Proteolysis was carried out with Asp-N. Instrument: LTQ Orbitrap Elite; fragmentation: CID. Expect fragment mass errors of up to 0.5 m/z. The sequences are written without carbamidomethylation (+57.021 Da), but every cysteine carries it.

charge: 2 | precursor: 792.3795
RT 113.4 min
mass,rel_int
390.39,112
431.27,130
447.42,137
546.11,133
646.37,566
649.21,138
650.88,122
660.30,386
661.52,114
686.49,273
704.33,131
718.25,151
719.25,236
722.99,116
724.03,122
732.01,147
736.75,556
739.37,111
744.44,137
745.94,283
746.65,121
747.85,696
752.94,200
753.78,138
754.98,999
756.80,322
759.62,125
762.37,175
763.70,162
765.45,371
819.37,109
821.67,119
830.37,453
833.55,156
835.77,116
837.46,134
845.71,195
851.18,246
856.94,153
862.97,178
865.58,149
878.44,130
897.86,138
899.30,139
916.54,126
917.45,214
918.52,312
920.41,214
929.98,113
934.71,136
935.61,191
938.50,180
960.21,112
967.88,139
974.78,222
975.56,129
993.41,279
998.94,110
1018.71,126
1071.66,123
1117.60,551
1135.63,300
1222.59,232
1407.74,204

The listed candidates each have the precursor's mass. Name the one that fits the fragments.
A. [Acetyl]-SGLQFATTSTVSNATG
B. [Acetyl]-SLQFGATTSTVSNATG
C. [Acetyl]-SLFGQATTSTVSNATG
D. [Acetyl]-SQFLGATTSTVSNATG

Best fit: C

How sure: 99%
Interpreted peaks: 646.37: b6, 1117.60: b11-H2O, 830.37: b8-H2O, 918.52: b9-NH3, 1135.63: b11, 1222.59: b12, 917.45: b9-H2O, 1407.74: b14, 935.61: b9, 938.50: y10, 447.42: b4, 837.46: y9, 431.27: y5-H2O, 390.39: b3